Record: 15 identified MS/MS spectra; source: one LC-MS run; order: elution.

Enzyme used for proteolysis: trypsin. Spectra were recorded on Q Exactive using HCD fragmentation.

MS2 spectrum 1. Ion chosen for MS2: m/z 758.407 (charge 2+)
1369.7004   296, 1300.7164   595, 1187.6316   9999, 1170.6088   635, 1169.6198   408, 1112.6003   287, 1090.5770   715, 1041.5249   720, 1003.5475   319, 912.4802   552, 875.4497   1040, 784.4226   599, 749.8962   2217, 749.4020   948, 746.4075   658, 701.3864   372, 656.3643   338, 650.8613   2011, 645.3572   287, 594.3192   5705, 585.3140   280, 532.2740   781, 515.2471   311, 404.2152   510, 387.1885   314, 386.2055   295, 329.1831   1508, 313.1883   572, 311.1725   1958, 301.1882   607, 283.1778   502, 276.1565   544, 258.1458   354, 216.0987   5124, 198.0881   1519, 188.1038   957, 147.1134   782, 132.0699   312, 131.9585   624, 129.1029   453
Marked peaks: 147.1134 is y1 | 276.1565 is y2 | 404.2152 is y3 | 532.2740 is y4 | 645.3572 is y5 | 746.4075 is y6 | 875.4497 is y7 | 1003.5475 is y8 | 1090.5770 is y9 | 1187.6316 is y10 | 594.3192 is y10++ | 1300.7164 is y11 | 650.8613 is y11++ | 701.3864 is y12++ | 216.0987 is b2 | 329.1831 is b3 | 1112.6003 is b10 | 1369.7004 is b12 | 129.1029 is y1-H2O | 258.1458 is y2-H2O | 386.2055 is y3-H2O | 387.1885 is y3-NH3 | 515.2471 is y4-NH3 | 1169.6198 is y10-H2O | 1170.6088 is y10-NH3 | 585.3140 is y10-H2O++ | 198.0881 is b2-H2O | 311.1725 is b3-H2O | 188.1038 is a2 | 301.1882 is a3 | 749.4020 is prec-H2O++ | 749.8962 is prec-NH3++ | 313.1883 is int(PSK) | 656.3643 is int(PSKETI)
Putative peptide: NTLPSKETIQQEK
Certainty: 99%
Calculated mass: 1514.7940 Da
Measured neutral mass: 1514.799 Da
Residues the ladder does not order: none

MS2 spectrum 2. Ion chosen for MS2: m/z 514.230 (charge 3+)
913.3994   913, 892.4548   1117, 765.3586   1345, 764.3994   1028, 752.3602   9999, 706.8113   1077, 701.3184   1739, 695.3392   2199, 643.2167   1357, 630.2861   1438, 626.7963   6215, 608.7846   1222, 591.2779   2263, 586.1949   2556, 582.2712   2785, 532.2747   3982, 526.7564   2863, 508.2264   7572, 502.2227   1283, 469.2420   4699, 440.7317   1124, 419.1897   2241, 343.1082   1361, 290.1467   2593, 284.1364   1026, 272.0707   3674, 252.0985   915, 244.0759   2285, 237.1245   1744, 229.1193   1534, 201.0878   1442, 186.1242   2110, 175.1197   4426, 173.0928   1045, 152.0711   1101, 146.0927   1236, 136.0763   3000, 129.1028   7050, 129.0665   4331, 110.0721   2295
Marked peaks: 175.1197 is y1 | 290.1467 is y2 | 419.1897 is y3 | 532.2747 is y4 | 695.3392 is y5 | 752.3602 is y6 | 440.7317 is y7++ | 469.2420 is y8++ | 526.7564 is y9++ | 591.2779 is y10++ | 626.7963 is y11++ | 706.8113 is y12++ | 582.2712 is y10-H2O++ | 272.0707 is b2-NH3 | 343.1082 is b3-NH3 | 586.1949 is b5-H2O | 643.2167 is b6-H2O | 508.2264 is prec-H2O+++ | 173.0928 is int(AE-CO) | 186.1242 is int(GK) | 201.0878 is int(AE) | 136.0763 is Imm-Y
Putative peptide: QC(+57.02)AEDGKGYLEDR
Certainty: 99%
Calculated mass: 1539.6624 Da
Measured neutral mass: 1539.668 Da
Residues the ladder does not order: none

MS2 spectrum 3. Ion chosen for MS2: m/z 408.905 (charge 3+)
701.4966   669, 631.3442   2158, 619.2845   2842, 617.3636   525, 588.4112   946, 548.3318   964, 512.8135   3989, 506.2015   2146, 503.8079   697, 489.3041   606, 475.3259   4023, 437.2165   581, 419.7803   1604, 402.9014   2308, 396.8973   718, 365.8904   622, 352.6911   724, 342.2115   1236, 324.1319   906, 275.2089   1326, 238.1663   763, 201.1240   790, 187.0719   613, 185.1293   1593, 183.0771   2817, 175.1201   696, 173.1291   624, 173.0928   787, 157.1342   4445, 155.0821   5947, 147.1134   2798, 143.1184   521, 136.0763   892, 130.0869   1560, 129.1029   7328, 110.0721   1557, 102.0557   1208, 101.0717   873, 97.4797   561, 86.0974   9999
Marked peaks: 147.1134 is y1 | 275.2089 is y2 | 475.3259 is y4 | 238.1663 is y4++ | 588.4112 is y5 | 701.4966 is y6 | 419.7803 is y7++ | 512.8135 is y9++ | 342.2115 is y9+++ | 548.3318 is y10++ | 365.8904 is y10+++ | 129.1029 is y1-H2O | 130.0869 is y1-NH3 | 503.8079 is y9-H2O++ | 183.0771 is b2-H2O | 506.2015 is b5-H2O | 619.2845 is b6-H2O | 102.0557 is a1 | 173.0928 is a2 | 402.9014 is prec-H2O+++ | 173.1291 is int(IS-CO) | 187.0719 is int(GE) | 201.1240 is int(IS) | 324.1319 is int(GEH) | 437.2165 is int(GEHL) | 86.0974 is Imm-L/I | 110.0721 is Imm-H
Putative peptide: EAGEHLISIKK
Certainty: 99%
Calculated mass: 1223.6874 Da
Measured neutral mass: 1223.693 Da
Residues the ladder does not order: G3-E4, S8-I9

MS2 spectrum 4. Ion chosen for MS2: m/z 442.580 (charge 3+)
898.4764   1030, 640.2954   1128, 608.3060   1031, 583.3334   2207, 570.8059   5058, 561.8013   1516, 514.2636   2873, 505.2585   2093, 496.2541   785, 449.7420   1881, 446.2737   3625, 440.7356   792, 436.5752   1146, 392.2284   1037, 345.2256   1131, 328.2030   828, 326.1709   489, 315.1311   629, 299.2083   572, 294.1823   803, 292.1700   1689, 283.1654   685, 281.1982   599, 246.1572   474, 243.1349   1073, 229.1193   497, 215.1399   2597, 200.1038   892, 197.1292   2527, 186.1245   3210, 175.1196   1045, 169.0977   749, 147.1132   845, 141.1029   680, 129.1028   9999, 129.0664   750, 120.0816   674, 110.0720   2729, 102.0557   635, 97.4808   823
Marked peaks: 175.1196 is y1 | 246.1572 is y2 | 345.2256 is y3 | 446.2737 is y4 | 583.3334 is y5 | 292.1700 is y5++ | 392.2284 is y7++ | 898.4764 is y8 | 449.7420 is y8++ | 514.2636 is y9++ | 570.8059 is y10++ | 186.1245 is b2 | 299.2083 is b3 | 440.7356 is b8++ | 328.2030 is y3-NH3 | 283.1654 is y5-H2O++ | 505.2585 is y9-H2O++ | 561.8013 is y10-H2O++ | 169.0977 is b2-NH3 | 281.1982 is b3-H2O | 141.1029 is b3-H2O++ | 436.5752 is prec-H2O+++ | 215.1399 is int(LE-CO) | 243.1349 is int(LE) | 102.0557 is Imm-E | 110.0720 is Imm-H
Putative peptide: GKLEDSLHTVAR
Certainty: 99%
Calculated mass: 1324.7099 Da
Measured neutral mass: 1324.718 Da
Residues the ladder does not order: G1-K2, S6-L7

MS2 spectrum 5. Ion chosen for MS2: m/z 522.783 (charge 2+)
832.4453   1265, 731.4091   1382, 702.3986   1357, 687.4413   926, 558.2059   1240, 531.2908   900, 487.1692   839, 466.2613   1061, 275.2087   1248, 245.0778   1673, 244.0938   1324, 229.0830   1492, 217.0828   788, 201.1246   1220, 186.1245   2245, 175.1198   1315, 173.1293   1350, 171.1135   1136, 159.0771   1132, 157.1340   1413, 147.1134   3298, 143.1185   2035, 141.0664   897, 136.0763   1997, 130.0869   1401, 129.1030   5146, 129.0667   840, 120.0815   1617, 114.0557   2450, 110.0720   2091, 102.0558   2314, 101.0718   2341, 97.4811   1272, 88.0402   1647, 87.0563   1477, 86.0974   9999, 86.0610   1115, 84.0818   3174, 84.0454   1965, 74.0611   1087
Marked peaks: 147.1134 is y1 | 275.2087 is y2 | 687.4413 is y6 | 466.2613 is y8++ | 114.0557 is b1 | 229.0830 is b2 | 487.1692 is b4 | 558.2059 is b5 | 129.1030 is y1-H2O | 130.0869 is y1-NH3 | 86.0610 is a1 | 84.0454 is Imm-E-H2O | 84.0818 is Imm-K-NH3 | 86.0974 is Imm-L/I | 88.0402 is Imm-D | 102.0558 is Imm-E
Putative peptide: (+42.01)-ADEEAVLKK
Certainty: 99%
Calculated mass: 1043.5499 Da
Measured neutral mass: 1043.551 Da
Residues the ladder does not order: V6-L7

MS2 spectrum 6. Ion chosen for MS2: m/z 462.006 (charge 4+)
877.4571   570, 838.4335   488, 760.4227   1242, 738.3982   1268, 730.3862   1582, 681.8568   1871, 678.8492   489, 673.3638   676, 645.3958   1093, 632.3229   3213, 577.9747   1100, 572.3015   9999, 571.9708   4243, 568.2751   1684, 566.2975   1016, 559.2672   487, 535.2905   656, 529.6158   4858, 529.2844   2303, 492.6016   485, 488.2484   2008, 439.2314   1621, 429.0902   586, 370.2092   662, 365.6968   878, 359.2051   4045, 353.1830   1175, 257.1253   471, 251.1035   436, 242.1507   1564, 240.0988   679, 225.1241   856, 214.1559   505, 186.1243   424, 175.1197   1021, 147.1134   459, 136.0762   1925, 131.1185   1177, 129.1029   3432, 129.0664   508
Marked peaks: 175.1197 is y1 | 359.2051 is y3 | 488.2484 is y4 | 673.3638 is y6 | 225.1241 is y6+++ | 730.3862 is y7 | 365.6968 is y7++ | 877.4571 is y8 | 439.2314 is y8++ | 568.2751 is y10++ | 632.3229 is y11++ | 681.8568 is y12++ | 738.3982 is y13++ | 492.6016 is y13+++ | 535.2905 is y14+++ | 577.9747 is y15+++ | 242.1507 is b2 | 370.2092 is b3 | 559.2672 is y10-H2O++ | 353.1830 is b3-NH3 | 214.1559 is a2 | 186.1243 is int(GK) | 257.1253 is int(QQ)
Putative peptide: IQQLVKEEFGGKEPSR
Certainty: 99%
Calculated mass: 1843.9792 Da
Measured neutral mass: 1843.995 Da
Residues the ladder does not order: G11-K12, P14-S15

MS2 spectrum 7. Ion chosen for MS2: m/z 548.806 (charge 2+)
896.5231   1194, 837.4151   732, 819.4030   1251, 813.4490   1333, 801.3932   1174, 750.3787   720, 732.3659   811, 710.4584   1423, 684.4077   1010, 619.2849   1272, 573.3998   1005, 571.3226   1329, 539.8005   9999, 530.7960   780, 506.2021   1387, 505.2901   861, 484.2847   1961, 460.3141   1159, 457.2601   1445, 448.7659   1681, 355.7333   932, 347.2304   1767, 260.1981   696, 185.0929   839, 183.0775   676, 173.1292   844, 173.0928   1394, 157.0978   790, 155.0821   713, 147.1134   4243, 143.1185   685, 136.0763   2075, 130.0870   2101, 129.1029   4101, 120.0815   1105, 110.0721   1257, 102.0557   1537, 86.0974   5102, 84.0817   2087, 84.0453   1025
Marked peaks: 147.1134 is y1 | 260.1981 is y2 | 347.2304 is y3 | 460.3141 is y4 | 573.3998 is y5 | 710.4584 is y6 | 355.7333 is y6++ | 896.5231 is y8 | 448.7659 is y8++ | 484.2847 is y9++ | 750.3787 is b7 | 837.4151 is b8 | 129.1029 is y1-H2O | 130.0870 is y1-NH3 | 183.0775 is b2-H2O | 506.2021 is b5-H2O | 619.2849 is b6-H2O | 732.3659 is b7-H2O | 819.4030 is b8-H2O | 102.0557 is a1 | 173.0928 is a2 | 539.8005 is prec-H2O++ | 84.0453 is Imm-E-H2O | 84.0817 is Imm-K-NH3 | 86.0974 is Imm-L/I | 110.0721 is Imm-H
Putative peptide: EAGEHLISIK
Certainty: 99%
Calculated mass: 1095.5924 Da
Measured neutral mass: 1095.597 Da
Residues the ladder does not order: G3-E4

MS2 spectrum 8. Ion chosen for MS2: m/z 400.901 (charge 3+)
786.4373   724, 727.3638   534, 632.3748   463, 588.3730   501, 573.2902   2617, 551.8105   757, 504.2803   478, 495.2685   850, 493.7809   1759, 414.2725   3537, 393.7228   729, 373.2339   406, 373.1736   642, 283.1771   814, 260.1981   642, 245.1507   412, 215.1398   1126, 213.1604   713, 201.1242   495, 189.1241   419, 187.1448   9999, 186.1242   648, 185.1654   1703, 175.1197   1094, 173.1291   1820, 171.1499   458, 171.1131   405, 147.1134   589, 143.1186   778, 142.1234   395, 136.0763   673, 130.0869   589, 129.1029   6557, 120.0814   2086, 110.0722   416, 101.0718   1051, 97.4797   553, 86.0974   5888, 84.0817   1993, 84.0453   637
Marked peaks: 260.1981 is y2 | 414.2725 is y4 | 786.4373 is y7 | 393.7228 is y7++ | 493.7809 is y9++ | 215.1398 is b2 | 187.1448 is a2 | 173.1291 is int(IS-CO) | 186.1242 is int(GK) | 201.1242 is int(IS) | 283.1771 is int(PGK) | 373.1736 is int(KED) | 84.0453 is Imm-E-H2O | 84.0817 is Imm-K-NH3 | 86.0974 is Imm-L/I
Putative peptide: TISLKEDPGKL
Certainty: 90%
Calculated mass: 1199.6762 Da
Measured neutral mass: 1199.681 Da
Residues the ladder does not order: T1-I2, S3-L4, K5-D7, P8-G9, K10-L11

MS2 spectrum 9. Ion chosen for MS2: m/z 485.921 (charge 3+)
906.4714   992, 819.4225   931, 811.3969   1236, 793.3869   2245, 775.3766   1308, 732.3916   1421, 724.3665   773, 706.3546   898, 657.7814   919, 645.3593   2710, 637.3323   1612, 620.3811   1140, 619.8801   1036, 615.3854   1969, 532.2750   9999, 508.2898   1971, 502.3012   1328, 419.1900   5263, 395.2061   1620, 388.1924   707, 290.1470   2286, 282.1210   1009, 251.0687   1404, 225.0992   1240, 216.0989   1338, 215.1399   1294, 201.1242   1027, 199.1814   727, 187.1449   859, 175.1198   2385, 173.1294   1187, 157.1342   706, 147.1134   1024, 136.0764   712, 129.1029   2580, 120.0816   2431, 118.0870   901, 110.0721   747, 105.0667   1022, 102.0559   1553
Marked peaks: 175.1198 is y1 | 290.1470 is y2 | 419.1900 is y3 | 532.2750 is y4 | 645.3593 is y5 | 732.3916 is y6 | 819.4225 is y7 | 225.0992 is b2 | 282.1210 is b3 | 395.2061 is b4 | 508.2898 is b5 | 637.3323 is b6 | 724.3665 is b7 | 811.3969 is b8 | 706.3546 is b7-H2O | 793.3869 is b8-H2O | 906.4714 is b9-H2O | 173.1294 is int(SL-CO) | 201.1242 is int(SL) | 102.0559 is Imm-E | 110.0721 is Imm-H
Putative peptide: SHGILESSLLEDR
Certainty: 99%
Calculated mass: 1454.7365 Da
Measured neutral mass: 1454.741 Da
Residues the ladder does not order: S1-H2

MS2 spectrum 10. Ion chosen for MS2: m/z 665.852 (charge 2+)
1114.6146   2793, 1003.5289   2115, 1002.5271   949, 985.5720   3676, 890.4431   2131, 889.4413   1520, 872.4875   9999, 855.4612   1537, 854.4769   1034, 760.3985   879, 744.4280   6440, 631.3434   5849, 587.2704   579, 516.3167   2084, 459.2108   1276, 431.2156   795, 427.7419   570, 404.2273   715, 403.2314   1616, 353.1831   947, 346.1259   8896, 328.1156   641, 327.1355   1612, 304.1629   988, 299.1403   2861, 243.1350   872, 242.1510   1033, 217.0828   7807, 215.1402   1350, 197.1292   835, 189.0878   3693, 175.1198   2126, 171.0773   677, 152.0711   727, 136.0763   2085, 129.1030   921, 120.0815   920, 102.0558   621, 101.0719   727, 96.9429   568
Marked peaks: 175.1198 is y1 | 304.1629 is y2 | 403.2314 is y3 | 516.3167 is y4 | 631.3434 is y5 | 744.4280 is y6 | 872.4875 is y7 | 985.5720 is y8 | 1114.6146 is y9 | 217.0828 is b2 | 346.1259 is b3 | 459.2108 is b4 | 587.2704 is b5 | 854.4769 is y7-H2O | 855.4612 is y7-NH3 | 427.7419 is y7-H2O++ | 328.1156 is b3-H2O | 189.0878 is a2 | 431.2156 is a4 | 215.1402 is int(EI-CO) | 242.1510 is int(IQ) | 243.1350 is int(EI) | 101.0719 is Imm-Q | 102.0558 is Imm-E
Putative peptide: SEEIQIDIVER
Certainty: 99%
Calculated mass: 1329.6776 Da
Measured neutral mass: 1329.689 Da
Residues the ladder does not order: S1-E2

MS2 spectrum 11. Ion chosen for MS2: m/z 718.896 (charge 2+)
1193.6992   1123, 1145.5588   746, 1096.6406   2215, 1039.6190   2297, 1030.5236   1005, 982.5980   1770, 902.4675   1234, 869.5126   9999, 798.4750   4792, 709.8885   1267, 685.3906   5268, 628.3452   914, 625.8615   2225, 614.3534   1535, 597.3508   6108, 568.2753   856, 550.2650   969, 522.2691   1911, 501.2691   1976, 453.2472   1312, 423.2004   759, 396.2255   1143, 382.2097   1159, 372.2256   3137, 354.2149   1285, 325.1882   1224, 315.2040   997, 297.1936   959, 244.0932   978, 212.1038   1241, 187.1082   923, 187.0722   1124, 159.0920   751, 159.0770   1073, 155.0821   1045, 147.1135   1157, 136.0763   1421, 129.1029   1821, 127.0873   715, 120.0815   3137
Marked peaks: 147.1135 is y1 | 315.2040 is y3 | 372.2256 is y4 | 501.2691 is y5 | 614.3534 is y6 | 685.3906 is y7 | 798.4750 is y8 | 869.5126 is y9 | 982.5980 is y10 | 1039.6190 is y11 | 1096.6406 is y12 | 1193.6992 is y13 | 597.3508 is y13++ | 625.8615 is y14++ | 187.0722 is b2 | 244.0932 is b3 | 568.2753 is b7 | 129.1029 is y1-H2O | 297.1936 is y3-H2O | 354.2149 is y4-H2O | 550.2650 is b7-H2O | 159.0770 is a2 | 709.8885 is prec-H2O++ | 127.0873 is int(GP-CO) | 155.0821 is int(GP) | 212.1038 is int(GPG) | 325.1882 is int(PGGL) | 396.2255 is int(PGGLA)
Putative peptide: DAGPGGLAIAIEGPAK
Certainty: 99%
Calculated mass: 1435.7671 Da
Measured neutral mass: 1435.777 Da
Residues the ladder does not order: D1-A2, P14-A15

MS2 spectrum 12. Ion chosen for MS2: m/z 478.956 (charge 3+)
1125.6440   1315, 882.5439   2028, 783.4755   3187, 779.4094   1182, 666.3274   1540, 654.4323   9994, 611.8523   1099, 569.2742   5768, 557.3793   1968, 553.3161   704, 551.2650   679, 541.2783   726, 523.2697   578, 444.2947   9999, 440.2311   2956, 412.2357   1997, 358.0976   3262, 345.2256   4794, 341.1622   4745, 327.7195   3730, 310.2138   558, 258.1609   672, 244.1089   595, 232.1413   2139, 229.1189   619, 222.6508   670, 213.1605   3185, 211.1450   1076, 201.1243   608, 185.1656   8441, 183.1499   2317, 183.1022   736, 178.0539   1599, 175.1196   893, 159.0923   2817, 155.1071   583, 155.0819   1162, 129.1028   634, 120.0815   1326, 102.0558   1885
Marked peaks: 175.1196 is y1 | 232.1413 is y2 | 345.2256 is y3 | 444.2947 is y4 | 222.6508 is y4++ | 557.3793 is y5 | 654.4323 is y6 | 327.7195 is y6++ | 783.4755 is y7 | 882.5439 is y8 | 1125.6440 is y10 | 611.8523 is y11++ | 213.1605 is b2 | 310.2138 is b3 | 553.3161 is b5 | 185.1656 is a2 | 155.0819 is int(PG) | 183.1499 is int(PI-CO) | 201.1243 is int(VE-CO) | 211.1450 is int(PI) | 229.1189 is int(VE) | 244.1089 is int(GW) | 341.1622 is int(PGW) | 440.2311 is int(VPGW) | 569.2742 is int(PGWVE) | 666.3274 is int(PGWVEP) | 102.0558 is Imm-E | 159.0923 is Imm-W
Putative peptide: LVPGWVEPIVIGR
Certainty: 99%
Calculated mass: 1433.8395 Da
Measured neutral mass: 1433.846 Da
Residues the ladder does not order: L1-V2, G4-W5

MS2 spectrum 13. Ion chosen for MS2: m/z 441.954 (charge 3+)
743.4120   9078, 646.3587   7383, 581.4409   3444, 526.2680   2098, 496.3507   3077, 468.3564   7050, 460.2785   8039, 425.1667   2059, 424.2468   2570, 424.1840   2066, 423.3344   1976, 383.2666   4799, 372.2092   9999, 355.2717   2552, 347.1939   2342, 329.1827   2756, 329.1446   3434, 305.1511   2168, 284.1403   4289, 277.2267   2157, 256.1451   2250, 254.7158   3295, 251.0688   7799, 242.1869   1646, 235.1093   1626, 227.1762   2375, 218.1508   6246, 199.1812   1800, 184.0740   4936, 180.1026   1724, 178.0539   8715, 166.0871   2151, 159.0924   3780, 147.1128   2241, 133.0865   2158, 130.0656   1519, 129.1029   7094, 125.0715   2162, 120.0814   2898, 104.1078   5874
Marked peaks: 147.1128 is y1 | 218.1508 is y2 | 347.1939 is y3 | 460.2785 is y4 | 646.3587 is y5 | 743.4120 is y6 | 372.2092 is y6++ | 242.1869 is b2 | 355.2717 is b3 | 468.3564 is b4 | 581.4409 is b5 | 129.1029 is y1-H2O | 329.1827 is y3-H2O | 199.1812 is int(LL-CO) | 227.1762 is int(LL) | 256.1451 is int(PW-CO) | 284.1403 is int(PW) | 526.2680 is int(PWLE) | 159.0924 is Imm-W
Putative peptide: LKLLLPWLEAK
Certainty: 99%
Calculated mass: 1322.8326 Da
Measured neutral mass: 1322.840 Da
Residues the ladder does not order: L1-K2

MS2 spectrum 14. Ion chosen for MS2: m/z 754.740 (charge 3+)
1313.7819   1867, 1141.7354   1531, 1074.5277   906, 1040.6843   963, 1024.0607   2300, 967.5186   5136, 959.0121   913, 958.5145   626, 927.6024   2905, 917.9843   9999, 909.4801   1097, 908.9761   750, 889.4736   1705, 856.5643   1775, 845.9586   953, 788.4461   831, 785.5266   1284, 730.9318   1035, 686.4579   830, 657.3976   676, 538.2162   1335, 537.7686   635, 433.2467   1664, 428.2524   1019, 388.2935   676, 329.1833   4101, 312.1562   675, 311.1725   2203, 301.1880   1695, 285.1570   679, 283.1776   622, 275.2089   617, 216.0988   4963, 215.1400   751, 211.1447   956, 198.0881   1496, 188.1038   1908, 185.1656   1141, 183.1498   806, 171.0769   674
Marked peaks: 275.2089 is y2 | 388.2935 is y3 | 686.4579 is y6 | 785.5266 is y7 | 856.5643 is y8 | 927.6024 is y9 | 1040.6843 is y10 | 1141.7354 is y11 | 1313.7819 is y13 | 657.3976 is y13++ | 730.9318 is y14++ | 788.4461 is y15++ | 845.9586 is y16++ | 889.4736 is y17++ | 917.9843 is y18++ | 967.5186 is y19++ | 1024.0607 is y20++ | 216.0988 is b2 | 329.1833 is b3 | 428.2524 is b4 | 908.9761 is y18-H2O++ | 909.4801 is y18-NH3++ | 958.5145 is y19-H2O++ | 959.0121 is y19-NH3++ | 198.0881 is b2-H2O | 311.1725 is b3-H2O | 312.1562 is b3-NH3 | 188.1038 is a2 | 301.1880 is a3 | 215.1400 is int(TL) | 285.1570 is int(VQG)
Putative peptide: NTLVGSDDFGDTLAAVQGLLKK
Certainty: 99%
Calculated mass: 2261.1903 Da
Measured neutral mass: 2261.198 Da
Residues the ladder does not order: N1-T2, G10-D11, Q17-L19

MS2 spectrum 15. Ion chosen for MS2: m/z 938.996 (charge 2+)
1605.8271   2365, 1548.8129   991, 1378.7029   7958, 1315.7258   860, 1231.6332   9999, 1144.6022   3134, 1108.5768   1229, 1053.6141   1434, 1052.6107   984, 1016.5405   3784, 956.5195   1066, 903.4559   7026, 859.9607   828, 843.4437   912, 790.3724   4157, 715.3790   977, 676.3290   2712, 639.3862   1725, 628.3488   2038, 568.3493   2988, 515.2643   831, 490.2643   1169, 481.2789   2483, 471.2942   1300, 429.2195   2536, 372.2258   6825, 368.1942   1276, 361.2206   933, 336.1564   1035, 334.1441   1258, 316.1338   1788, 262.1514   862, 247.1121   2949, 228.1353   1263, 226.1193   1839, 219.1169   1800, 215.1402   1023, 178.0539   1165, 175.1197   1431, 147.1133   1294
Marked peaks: 175.1197 is y1 | 262.1514 is y2 | 361.2206 is y3 | 490.2643 is y4 | 676.3290 is y6 | 790.3724 is y7 | 903.4559 is y8 | 1016.5405 is y9 | 1144.6022 is y10 | 1231.6332 is y11 | 1378.7029 is y12 | 1548.8129 is y14 | 1605.8271 is y15 | 859.9607 is y16++ | 368.1942 is b5-H2O | 481.2789 is b6-H2O | 628.3488 is b7-H2O | 715.3790 is b8-H2O | 843.4437 is b9-H2O | 956.5195 is b10-H2O | 215.1402 is int(TI) | 228.1353 is int(LN)
Putative peptide: GTIGGLFSQILNGEEVSR
Certainty: 99%
Calculated mass: 1875.9690 Da
Measured neutral mass: 1875.977 Da
Residues the ladder does not order: G1-T2, G5-L6, G13-E14